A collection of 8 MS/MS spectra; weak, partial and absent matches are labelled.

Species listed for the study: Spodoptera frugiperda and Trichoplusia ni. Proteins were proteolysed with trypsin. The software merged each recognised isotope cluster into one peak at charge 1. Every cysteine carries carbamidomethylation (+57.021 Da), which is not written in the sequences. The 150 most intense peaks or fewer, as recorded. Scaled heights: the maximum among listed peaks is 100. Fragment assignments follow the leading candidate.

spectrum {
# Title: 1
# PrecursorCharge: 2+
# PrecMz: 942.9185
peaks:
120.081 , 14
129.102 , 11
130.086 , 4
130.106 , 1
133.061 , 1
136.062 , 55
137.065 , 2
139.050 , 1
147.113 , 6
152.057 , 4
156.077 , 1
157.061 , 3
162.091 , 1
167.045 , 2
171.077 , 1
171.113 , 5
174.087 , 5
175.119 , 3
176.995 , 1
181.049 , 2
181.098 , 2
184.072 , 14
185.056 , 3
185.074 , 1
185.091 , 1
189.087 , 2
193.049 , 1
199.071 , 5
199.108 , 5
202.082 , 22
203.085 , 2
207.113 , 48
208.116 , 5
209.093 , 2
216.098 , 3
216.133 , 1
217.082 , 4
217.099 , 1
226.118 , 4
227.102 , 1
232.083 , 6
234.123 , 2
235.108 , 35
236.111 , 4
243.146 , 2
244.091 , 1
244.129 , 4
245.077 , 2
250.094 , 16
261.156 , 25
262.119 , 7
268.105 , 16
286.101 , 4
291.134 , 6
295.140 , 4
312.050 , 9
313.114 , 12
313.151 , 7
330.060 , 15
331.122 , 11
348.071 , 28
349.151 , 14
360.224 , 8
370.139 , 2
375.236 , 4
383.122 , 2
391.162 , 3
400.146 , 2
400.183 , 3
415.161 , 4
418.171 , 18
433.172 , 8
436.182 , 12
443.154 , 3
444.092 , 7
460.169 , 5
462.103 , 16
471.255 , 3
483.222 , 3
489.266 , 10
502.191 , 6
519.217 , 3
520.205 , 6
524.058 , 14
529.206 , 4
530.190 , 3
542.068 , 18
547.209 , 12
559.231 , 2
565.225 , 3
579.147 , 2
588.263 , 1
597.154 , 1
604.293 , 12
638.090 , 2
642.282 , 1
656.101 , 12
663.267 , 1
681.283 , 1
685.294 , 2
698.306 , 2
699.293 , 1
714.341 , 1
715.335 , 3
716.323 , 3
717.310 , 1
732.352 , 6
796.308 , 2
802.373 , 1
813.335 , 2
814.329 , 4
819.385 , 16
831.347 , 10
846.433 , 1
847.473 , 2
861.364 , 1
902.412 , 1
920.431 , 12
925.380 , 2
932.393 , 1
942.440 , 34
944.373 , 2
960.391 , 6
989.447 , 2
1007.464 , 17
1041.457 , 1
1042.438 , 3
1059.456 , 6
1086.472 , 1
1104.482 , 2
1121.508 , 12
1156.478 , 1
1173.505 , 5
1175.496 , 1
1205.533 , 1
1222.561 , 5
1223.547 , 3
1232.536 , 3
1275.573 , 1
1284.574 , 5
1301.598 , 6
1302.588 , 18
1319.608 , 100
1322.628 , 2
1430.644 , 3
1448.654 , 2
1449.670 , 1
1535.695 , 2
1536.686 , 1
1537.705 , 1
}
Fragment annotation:
147.113 y1
261.156 y2
360.224 y3
489.266 y4
604.293 y5
732.352 y6
819.385 y7
920.431 y8
1007.464 y9
1121.508 y10
1222.561 y11
1319.608 y12
1448.654 y13
1535.695 y14
235.108 b2
349.151 b3
436.182 b4
565.225 b5
129.102 y1-18
130.086 y1-17
243.146 y2-18
244.129 y2-17
471.255 y4-18
714.341 y6-18
989.447 y9-18
1104.482 y10-17
1205.533 y11-17
1301.598 y12-18
1302.588 y12-17
1430.644 y13-18
217.099 b2-18
418.171 b4-18
207.113 a2
171.077 int. ST-18
171.113 int. PT-28
174.087 int. NS-28
181.098 int. PT-18
184.072 int. NS-18
189.087 int. ST
199.071 int. SE-18
199.108 int. PT
202.082 int. NS
209.093 int. EP-18
216.098 int. TN
217.082 int. SE
227.102 int. EP
234.123 int. FN-28
244.091 int. QD
245.077 int. DE
262.119 int. FN
295.140 int. PTN-18
313.114 int. NSE-18
313.151 int. PTN
331.122 int. NSE
400.183 int. PTNS
460.169 int. SQDE
588.263 int. PTNSTS
120.081 Imm-F
130.106 y1-18+i
185.074 int. NS-18+i
203.085 int. NS+i
208.116 a2+i
236.111 b2+i
1449.670 y13+i
1536.686 y14+i
Possible sequences:
- SFNSEPTNSTSQDEVNK with an M+1 precursor, probability 0.99
Order not fixed by the main ion series: S1-F2

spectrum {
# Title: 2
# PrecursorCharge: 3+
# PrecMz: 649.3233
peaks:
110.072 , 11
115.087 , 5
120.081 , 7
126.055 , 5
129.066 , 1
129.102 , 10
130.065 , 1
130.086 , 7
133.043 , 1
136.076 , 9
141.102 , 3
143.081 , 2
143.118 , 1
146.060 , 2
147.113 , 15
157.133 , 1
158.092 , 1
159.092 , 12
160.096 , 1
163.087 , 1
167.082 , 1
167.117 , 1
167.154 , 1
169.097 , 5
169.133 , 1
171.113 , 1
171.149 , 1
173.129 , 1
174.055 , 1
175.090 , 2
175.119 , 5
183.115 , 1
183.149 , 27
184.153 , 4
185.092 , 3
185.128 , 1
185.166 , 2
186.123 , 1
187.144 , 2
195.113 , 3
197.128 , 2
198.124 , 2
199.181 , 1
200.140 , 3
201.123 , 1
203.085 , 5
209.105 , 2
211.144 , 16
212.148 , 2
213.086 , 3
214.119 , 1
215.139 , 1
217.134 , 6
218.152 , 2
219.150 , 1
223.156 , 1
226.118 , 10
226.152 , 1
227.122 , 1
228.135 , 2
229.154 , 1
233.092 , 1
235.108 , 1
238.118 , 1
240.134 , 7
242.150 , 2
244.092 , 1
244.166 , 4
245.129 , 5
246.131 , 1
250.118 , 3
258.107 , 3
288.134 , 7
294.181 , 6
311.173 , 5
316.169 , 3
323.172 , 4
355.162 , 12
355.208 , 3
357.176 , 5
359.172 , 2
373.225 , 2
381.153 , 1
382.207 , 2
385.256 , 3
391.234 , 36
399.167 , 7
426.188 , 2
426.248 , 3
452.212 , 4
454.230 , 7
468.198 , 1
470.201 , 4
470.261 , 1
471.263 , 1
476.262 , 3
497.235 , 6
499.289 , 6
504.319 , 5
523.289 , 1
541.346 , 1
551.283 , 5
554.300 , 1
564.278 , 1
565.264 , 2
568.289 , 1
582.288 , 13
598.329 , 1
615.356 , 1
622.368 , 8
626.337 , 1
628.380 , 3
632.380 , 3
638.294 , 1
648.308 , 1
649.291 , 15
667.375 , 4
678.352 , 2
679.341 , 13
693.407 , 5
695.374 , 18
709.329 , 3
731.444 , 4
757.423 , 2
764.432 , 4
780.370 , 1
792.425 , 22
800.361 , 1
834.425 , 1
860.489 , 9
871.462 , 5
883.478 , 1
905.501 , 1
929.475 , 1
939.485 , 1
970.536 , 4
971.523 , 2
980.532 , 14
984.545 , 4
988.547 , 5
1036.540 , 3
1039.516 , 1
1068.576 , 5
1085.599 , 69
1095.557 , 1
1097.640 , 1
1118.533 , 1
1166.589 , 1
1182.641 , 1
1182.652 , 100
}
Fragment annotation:
147.113 y1
218.152 y2
355.208 y3
426.248 y4
622.368 y6
693.407 y7
883.478 y8
980.532 y9
1095.557 y10
1166.589 y11
213.086 b2
399.167 b3
470.201 b4
638.294 b6
709.329 b7
780.370 b8
129.102 y1-18
130.086 y1-17
200.140 y2-18
201.123 y2-17
381.153 b3-18
185.092 a2
110.072 Imm-H
159.092 Imm-W
160.096 Imm-W+i
Possible sequences:
- DPWAPAAAADPW[Trp->Kynurenin]APVAHAK, probability 0.75

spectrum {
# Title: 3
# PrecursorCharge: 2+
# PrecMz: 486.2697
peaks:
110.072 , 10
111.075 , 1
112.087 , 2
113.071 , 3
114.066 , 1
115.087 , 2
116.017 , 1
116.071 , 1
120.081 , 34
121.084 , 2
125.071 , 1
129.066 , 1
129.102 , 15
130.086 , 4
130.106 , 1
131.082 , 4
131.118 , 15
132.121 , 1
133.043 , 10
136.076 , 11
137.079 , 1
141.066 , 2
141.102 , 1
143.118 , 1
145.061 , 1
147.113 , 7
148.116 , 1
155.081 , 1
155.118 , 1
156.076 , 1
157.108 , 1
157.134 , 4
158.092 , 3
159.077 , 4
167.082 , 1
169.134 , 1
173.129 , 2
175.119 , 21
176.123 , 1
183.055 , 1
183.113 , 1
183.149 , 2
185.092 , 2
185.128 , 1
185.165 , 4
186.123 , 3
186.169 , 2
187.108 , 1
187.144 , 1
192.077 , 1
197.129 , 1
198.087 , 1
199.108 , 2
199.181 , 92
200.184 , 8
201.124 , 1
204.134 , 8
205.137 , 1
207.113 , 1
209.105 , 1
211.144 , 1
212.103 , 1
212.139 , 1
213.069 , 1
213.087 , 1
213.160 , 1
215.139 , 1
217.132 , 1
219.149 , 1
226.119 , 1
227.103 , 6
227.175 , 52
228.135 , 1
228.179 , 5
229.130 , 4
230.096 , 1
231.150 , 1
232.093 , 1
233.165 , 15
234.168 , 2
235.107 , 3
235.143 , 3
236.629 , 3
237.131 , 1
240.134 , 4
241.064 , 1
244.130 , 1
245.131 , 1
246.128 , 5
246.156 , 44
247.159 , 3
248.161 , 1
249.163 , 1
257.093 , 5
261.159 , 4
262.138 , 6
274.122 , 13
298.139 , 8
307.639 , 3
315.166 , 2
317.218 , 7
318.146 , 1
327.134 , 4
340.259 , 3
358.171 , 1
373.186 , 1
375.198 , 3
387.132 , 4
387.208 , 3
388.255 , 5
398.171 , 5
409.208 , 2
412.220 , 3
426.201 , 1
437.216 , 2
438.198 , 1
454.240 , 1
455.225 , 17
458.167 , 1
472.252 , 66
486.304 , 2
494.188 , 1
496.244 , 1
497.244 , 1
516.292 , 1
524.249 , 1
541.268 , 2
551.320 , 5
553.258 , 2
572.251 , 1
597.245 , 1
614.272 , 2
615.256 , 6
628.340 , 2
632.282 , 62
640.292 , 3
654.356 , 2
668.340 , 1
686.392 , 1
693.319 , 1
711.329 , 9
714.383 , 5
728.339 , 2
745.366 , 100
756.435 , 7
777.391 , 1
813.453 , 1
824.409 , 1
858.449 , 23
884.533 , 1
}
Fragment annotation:
175.119 y1
246.156 y2
375.198 y3
472.252 y4
236.629 y4^2
632.282 y5
745.366 y6
373.186 y6^2
858.449 y7
227.175 b2
340.259 b3
157.108 y1-18
158.092 y1-17
229.130 y2-17
358.171 y3-17
454.240 y4-18
455.225 y4-17
614.272 y5-18
615.256 y5-17
307.639 y5-18^2
728.339 y6-17
199.181 a2
199.108 int. PE-28
227.103 int. PE
246.128 int. LC-28
274.122 int. LC
298.139 int. PEA
387.132 int. CPE
387.208 int. LLC
458.167 int. CPEA
112.087 Imm-R-17
133.043 Imm-C(cam)
176.123 y1+i
200.184 a2+i
228.179 b2+i
237.131 y4^2+i
247.159 y2+i
248.161 y2+2i
Possible sequences:
- ILLCPEAR, probability 0.99
Order not fixed by the main ion series: none

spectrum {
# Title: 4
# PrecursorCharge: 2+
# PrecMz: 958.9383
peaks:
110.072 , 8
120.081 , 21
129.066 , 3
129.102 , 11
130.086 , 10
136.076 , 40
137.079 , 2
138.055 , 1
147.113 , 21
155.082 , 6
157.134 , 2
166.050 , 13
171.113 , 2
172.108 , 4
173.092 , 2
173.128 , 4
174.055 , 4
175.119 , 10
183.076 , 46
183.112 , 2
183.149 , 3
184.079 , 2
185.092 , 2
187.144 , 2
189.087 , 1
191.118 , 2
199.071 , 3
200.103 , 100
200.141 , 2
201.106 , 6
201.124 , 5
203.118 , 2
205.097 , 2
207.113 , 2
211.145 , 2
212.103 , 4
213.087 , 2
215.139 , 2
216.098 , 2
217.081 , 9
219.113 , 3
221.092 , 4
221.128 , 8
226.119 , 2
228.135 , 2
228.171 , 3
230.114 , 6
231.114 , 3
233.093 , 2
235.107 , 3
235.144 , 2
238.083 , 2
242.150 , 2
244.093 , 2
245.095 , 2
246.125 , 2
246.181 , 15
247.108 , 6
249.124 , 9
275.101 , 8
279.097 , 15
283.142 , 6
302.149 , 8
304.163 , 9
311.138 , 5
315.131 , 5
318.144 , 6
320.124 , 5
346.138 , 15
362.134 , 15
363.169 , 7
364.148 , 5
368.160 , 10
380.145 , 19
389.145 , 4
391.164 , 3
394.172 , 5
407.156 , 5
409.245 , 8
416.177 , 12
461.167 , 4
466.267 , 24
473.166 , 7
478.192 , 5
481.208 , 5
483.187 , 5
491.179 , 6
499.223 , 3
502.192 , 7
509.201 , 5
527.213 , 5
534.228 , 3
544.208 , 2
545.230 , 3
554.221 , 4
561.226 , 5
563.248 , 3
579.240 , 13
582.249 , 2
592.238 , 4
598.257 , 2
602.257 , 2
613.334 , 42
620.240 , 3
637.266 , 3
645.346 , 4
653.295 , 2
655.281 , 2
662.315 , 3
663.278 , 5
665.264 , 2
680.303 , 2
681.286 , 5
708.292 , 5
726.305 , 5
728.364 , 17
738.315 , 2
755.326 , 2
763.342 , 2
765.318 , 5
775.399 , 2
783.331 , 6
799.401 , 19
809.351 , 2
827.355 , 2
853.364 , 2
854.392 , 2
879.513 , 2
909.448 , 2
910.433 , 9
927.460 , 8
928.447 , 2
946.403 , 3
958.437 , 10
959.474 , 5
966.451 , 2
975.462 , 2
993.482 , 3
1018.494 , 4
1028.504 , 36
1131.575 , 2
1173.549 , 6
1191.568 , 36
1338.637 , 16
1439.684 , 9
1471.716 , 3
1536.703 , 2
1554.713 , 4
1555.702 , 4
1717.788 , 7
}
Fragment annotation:
147.113 y1
246.181 y2
409.245 y3
466.267 y4
613.334 y5
728.364 y6
799.401 y7
927.460 y8
1028.504 y9
1191.568 y10
1338.637 y11
1439.684 y12
1554.713 y13
1717.788 y14
200.103 b2
363.169 b3
478.192 b4
579.240 b5
726.305 b6
129.102 y1-18
130.086 y1-17
228.171 y2-18
909.448 y8-18
910.433 y8-17
1173.549 y10-18
1536.703 y13-18
183.076 b2-17
346.138 b3-17
461.167 b4-17
561.226 b5-18
708.292 b6-18
172.108 a2
189.087 int. DT-28
199.071 int. DT-18
205.097 int. FG
212.103 int. TQ-18
217.081 int. DT
221.092 int. GY
221.128 int. TF-28
230.114 int. TQ
231.114 int. TF-18
249.124 int. TF
279.097 int. YD
283.142 int. FY-28
311.138 int. FY
315.131 int. QAD
320.124 int. DFG
362.134 int. YDT-18
364.148 int. DTF
368.160 int. FGY
380.145 int. YDT
391.164 int. ADFG
407.156 int. QYD
416.177 int. TQAD
483.187 int. DFGY
527.213 int. YDTF
120.081 Imm-F
136.076 Imm-Y
137.079 Imm-Y+i
184.079 b2-17+i
201.106 b2+i
Possible sequences:
- AQYDTFYTQADFGYVK, probability 0.99
Order not fixed by the main ion series: A1-Q2

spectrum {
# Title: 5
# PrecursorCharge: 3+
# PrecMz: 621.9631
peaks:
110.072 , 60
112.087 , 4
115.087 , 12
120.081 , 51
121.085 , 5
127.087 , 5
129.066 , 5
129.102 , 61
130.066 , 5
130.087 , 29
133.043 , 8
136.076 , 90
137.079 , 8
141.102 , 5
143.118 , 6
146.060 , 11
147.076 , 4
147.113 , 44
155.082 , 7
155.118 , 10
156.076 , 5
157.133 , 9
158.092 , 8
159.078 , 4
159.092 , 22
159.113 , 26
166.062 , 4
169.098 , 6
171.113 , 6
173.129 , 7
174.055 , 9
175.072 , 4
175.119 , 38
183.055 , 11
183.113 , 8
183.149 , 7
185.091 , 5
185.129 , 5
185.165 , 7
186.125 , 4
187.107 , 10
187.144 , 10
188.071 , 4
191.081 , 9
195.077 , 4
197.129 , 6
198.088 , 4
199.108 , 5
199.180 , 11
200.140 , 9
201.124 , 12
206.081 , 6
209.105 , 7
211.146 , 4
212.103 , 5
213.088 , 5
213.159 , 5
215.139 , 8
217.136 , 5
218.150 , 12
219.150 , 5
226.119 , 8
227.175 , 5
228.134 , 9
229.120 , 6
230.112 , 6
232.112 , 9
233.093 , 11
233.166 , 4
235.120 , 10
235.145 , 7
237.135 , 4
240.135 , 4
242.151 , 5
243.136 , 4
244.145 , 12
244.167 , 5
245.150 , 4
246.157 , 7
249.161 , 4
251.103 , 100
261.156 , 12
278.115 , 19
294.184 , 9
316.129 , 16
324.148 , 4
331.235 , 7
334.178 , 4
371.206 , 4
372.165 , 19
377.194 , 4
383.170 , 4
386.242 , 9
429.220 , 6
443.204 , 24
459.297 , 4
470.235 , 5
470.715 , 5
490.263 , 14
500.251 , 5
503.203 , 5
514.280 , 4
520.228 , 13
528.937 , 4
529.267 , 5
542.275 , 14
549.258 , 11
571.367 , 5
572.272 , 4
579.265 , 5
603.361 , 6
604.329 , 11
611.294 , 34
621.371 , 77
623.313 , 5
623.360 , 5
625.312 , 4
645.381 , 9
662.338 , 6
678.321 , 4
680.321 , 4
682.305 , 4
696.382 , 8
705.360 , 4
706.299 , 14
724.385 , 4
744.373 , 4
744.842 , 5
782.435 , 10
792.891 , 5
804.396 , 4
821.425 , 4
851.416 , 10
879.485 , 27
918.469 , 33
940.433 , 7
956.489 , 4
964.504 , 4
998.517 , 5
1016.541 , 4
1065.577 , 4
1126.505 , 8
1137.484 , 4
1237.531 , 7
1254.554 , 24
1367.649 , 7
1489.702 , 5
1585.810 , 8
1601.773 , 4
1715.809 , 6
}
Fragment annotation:
147.113 y1
218.150 y2
331.235 y3
459.297 y4
645.381 y5
782.435 y6
879.485 y7
1065.577 y8
744.373 y12^2
792.891 y13^2
528.937 y13^3
129.102 y1-18
130.087 y1-17
200.140 y2-18
201.124 y2-17
251.103 a2
383.170 int. PGNN
520.228 int. PGNNH
549.258 int. PHWQ
662.338 int. PHWQL
110.072 Imm-H
136.076 Imm-Y
159.092 Imm-W
137.079 Imm-Y+i
529.267 y13^3+i
Possible sequences:
- DYPGNNHWPHWQLAK with an M+1 precursor, probability 0.95
Order not fixed by the main ion series: D1-Y2, G4-H7

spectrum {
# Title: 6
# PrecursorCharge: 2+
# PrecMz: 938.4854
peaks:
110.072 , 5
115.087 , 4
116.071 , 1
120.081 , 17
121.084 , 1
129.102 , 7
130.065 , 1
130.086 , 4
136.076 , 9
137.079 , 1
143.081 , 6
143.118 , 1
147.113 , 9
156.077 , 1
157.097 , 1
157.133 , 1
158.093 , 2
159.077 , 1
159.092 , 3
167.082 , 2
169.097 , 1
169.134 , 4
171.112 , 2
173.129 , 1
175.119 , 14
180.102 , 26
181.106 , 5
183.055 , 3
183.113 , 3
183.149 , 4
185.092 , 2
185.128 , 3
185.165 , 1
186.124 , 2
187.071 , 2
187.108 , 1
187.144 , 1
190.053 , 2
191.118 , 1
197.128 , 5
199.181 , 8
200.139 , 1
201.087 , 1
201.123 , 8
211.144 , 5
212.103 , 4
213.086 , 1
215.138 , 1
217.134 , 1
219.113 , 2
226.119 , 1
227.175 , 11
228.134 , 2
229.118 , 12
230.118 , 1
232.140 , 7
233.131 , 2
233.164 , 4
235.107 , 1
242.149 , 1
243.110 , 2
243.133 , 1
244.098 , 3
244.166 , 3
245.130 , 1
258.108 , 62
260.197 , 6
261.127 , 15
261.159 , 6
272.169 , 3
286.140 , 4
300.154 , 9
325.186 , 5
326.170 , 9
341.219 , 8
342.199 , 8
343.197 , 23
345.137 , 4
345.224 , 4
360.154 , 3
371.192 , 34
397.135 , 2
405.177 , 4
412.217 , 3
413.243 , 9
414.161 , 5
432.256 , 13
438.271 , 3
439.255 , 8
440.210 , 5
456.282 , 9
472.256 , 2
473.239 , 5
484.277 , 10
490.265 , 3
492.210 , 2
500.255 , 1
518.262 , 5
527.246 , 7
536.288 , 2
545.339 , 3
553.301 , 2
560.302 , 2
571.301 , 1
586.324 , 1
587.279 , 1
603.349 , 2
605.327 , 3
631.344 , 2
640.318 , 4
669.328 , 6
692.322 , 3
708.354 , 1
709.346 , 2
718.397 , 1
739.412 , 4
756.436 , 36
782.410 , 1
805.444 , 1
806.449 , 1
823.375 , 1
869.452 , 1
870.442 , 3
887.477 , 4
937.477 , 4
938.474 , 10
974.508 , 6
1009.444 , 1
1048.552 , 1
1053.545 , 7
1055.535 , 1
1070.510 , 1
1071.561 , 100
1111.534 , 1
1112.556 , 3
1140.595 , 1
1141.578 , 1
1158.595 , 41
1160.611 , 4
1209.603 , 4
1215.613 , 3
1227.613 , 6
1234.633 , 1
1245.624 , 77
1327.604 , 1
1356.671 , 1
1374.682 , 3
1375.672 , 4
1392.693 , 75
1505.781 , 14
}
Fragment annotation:
175.119 y1
232.140 y2
345.224 y3
432.256 y4
545.339 y5
756.436 y7
887.477 y8
974.508 y9
1071.561 y10
536.288 y10^2
1158.595 y11
1245.624 y12
1392.693 y13
1505.781 y14
143.081 b2
258.108 b3
371.192 b4
484.277 b5
631.344 b6
158.093 y1-17
739.412 y7-17
870.442 y8-17
1053.545 y10-18
1227.613 y12-18
1374.682 y13-18
1375.672 y13-17
115.087 a2
343.197 a4
456.282 a5
603.349 a6
143.118 int. LG-28
157.097 int. SP-28
159.077 int. AD-28
167.082 int. SP-18
171.112 int. LG
173.129 int. IS-28
183.113 int. IS-18
185.092 int. SP
187.071 int. AD
199.181 int. LL-28
200.139 int. NI-28
201.123 int. IS
212.103 int. PN
227.175 int. LL
228.134 int. NI
229.118 int. DL
233.164 int. LF-28
235.107 int. FS
261.159 int. LF
300.154 int. ADL
325.186 int. PNI
342.199 int. DLL
412.217 int. PNIS
120.081 Imm-F
121.084 Imm-F+i
Possible sequences:
- AADLLFSSPSMPNISLGR, probability 0.99
Order not fixed by the main ion series: P12-N13

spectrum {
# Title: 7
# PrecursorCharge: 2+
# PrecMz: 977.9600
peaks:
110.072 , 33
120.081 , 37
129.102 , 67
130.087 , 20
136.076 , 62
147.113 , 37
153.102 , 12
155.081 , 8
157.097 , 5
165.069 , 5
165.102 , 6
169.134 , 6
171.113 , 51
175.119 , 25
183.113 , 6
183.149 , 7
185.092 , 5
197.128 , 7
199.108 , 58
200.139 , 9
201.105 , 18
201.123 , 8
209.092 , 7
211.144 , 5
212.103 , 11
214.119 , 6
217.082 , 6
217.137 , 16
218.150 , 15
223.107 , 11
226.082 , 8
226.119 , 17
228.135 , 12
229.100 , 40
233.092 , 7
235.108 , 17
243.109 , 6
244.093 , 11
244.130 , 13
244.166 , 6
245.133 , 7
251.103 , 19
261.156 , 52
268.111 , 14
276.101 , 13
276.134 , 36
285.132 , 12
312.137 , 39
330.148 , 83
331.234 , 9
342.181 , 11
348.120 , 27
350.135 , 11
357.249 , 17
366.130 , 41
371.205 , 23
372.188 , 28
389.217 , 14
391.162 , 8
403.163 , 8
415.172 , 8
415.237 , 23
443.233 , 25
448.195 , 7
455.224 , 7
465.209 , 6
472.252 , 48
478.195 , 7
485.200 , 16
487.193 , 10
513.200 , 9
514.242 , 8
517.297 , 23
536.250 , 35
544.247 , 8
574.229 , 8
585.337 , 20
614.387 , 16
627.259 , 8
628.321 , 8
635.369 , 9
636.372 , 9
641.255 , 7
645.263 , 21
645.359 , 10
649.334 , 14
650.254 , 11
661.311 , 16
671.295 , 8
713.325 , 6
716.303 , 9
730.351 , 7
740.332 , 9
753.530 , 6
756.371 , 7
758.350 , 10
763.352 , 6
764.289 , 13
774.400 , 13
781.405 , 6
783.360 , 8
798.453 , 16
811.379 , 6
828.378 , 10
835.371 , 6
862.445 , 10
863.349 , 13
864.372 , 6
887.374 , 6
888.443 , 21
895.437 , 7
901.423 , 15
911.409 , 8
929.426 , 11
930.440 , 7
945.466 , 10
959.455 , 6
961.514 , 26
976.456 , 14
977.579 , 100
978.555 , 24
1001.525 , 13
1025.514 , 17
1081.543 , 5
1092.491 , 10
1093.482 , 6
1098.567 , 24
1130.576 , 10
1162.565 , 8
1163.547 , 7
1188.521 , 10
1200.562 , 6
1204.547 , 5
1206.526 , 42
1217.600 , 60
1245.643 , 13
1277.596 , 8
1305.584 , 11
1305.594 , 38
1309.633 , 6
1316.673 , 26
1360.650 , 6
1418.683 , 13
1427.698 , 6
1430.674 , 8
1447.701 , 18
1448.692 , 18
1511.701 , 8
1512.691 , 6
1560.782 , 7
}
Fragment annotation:
147.113 y1
261.156 y2
389.217 y3
536.250 y4
649.334 y5
862.445 y7
1025.514 y8
1162.565 y9
1309.633 y10
1511.701 y12
199.108 b2
330.148 b3
443.233 b4
929.426 b8
465.209 b8^2
1092.491 b9
1206.526 b10
1305.594 b11
1418.683 b12
783.360 b13^2
129.102 y1-18
130.087 y1-17
244.130 y2-17
371.205 y3-18
372.188 y3-17
472.252 y4-64
585.337 y5-64
798.453 y7-64
961.514 y8-64
1098.567 y9-64
1245.643 y10-64
1447.701 y12-64
1560.782 y13-64
312.137 b3-18
911.409 b8-18
1188.521 b10-18
171.113 a2
415.237 a4
901.423 a8
1277.596 a11
945.466 parent-64^2
350.135 int. SDF
415.172 int. HYN
487.193 int. SDFH
514.242 int. HYNV
544.247 int. PMISD
110.072 Imm-H
120.081 Imm-F
136.076 Imm-Y
1448.692 y12-64+i
Possible sequences:
- TPMISDFHYNVIM[Oxidation]QNK with an M+1 precursor, probability 0.90
Order not fixed by the main ion series: T1-P2, S5-D6

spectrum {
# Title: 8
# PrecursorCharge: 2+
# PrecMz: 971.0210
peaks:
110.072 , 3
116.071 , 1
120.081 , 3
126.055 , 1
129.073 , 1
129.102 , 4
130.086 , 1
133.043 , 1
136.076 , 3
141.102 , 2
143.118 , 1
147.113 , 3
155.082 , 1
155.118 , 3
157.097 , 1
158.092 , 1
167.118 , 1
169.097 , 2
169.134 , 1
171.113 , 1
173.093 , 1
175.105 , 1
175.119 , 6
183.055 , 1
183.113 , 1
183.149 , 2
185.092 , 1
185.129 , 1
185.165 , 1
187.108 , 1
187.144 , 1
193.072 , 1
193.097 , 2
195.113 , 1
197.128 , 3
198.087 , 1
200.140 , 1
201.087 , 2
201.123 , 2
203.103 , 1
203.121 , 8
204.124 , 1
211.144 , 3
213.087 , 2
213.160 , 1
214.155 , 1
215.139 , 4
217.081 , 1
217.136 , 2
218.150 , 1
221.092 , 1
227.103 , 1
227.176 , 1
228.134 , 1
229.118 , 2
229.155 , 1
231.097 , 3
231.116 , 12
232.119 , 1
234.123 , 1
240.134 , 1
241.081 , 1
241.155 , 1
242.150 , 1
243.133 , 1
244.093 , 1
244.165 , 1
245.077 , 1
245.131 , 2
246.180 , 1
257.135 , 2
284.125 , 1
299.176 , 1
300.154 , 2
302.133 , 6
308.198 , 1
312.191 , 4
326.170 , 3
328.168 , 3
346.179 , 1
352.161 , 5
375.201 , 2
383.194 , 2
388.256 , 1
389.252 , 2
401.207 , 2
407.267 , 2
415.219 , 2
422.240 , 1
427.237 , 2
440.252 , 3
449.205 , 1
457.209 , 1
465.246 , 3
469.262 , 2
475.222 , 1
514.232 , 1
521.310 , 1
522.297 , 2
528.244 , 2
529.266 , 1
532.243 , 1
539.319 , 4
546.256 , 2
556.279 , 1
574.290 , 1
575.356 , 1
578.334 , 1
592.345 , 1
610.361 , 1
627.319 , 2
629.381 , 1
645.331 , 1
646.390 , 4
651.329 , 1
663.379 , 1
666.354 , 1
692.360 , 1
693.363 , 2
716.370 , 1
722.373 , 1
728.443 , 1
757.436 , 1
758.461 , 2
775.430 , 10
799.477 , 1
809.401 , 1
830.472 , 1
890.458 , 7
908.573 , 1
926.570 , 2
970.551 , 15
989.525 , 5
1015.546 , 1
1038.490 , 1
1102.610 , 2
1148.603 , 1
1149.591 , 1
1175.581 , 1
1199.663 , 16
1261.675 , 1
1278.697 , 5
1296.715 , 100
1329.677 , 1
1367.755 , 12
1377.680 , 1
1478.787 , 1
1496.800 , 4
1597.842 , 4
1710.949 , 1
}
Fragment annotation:
175.119 y1
389.252 y3
575.356 y5
646.390 y6
775.430 y7
890.458 y8
989.525 y9
1102.610 y10
1199.663 y11
1296.715 y12
1367.755 y13
1496.800 y14
1597.842 y15
231.116 b2
574.290 b5
645.331 b6
158.092 y1-17
1278.697 y12-18
1478.787 y14-18
427.237 b4-18
556.279 b5-18
627.319 b6-18
1148.603 b11-18
203.121 a2
141.102 int. AP-28
167.118 int. PP-28
169.097 int. AP
173.093 int. EA-28
183.149 int. PL-28
185.165 int. LV-28
187.108 int. SV
187.144 int. LT-28
195.113 int. PP
197.128 int. LT-18
201.087 int. EA
203.103 int. TE-28
211.144 int. PL
213.087 int. TE-18
213.160 int. LV
215.139 int. LT
217.081 int. DE-28
217.136 int. ML-28
231.097 int. TE
245.077 int. DE
245.131 int. ML
284.125 int. TEA-18
302.133 int. TEA
308.198 int. PPL
328.168 int. MLT-18
346.179 int. MLT
407.267 int. PPLV
415.219 int. LTEA
475.222 int. MLTE
204.124 a2+i
232.119 b2+i
Possible sequences:
- VMLTEAPPLVDEASVLTR, probability 0.99
Order not fixed by the main ion series: V1-M2, S14-V15, L16-T17